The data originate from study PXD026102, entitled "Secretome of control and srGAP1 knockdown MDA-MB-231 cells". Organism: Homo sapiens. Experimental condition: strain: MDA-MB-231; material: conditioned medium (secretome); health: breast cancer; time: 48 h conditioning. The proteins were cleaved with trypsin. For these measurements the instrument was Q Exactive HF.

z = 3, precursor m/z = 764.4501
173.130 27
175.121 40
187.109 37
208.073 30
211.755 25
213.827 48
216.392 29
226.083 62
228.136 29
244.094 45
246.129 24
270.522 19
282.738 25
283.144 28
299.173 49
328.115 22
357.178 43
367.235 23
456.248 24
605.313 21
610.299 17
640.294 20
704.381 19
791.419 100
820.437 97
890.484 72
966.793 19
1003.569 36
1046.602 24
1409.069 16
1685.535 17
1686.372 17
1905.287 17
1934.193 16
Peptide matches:
1. [+27.9949]-SQLVQPVGPLVVLLPLAGGYSR (confidence 40%)
Annotation: 820.437 y8, 226.083 b2-H2O, 299.173 int LAGG, 244.094 b2, 357.178 b3, 175.121 y1, 456.248 b4, 1046.602 y10, 367.235 int VGPL, 610.299 y6